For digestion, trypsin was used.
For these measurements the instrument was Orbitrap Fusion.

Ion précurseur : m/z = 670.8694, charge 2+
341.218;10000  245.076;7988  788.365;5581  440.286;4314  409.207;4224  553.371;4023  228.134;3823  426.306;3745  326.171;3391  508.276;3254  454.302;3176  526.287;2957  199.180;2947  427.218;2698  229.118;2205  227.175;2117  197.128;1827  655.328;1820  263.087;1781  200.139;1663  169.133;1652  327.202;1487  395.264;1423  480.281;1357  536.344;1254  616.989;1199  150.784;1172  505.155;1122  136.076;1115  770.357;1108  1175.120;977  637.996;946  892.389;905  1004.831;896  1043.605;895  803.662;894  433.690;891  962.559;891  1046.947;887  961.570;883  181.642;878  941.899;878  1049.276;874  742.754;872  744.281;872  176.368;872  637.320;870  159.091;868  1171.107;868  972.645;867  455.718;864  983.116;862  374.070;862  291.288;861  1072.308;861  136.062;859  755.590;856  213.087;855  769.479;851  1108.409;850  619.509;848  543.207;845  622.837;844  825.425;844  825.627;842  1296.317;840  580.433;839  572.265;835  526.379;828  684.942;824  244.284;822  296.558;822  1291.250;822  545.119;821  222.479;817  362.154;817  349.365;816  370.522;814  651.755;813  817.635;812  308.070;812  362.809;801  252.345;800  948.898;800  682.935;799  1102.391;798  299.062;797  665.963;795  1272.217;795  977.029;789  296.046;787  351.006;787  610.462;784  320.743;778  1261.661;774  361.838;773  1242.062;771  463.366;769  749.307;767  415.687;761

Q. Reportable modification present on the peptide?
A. No modifications to list.

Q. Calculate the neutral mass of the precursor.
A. Using (m/z − 1.00728) × 2, the mass is 1339.724 Da.

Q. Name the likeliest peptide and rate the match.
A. ILNIVPVETVED
Certainty: 99%
Alternatives: n/a

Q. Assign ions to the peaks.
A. {"263.087": "y2", "362.154": "y3", "788.365": "y7", "227.175": "b2", "341.218": "b3", "454.302": "b4", "553.371": "b5", "245.076": "y2-18", "770.357": "y7-18", "536.344": "b5-17", "961.570": "b9-18", "962.559": "b9-17", "199.180": "a2", "426.306": "a4", "326.171": "int(PVE)", "327.202": "int(NIV)", "427.218": "int(PVET)", "440.286": "int(LNIV)", "526.287": "int(PVETV)", "655.328": "int(PVETVE)"}

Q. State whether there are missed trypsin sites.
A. The peptide contains none.

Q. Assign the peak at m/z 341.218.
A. m/z 341.218 is due to b3, that is, the first 3 residues (ILN), charge 1+.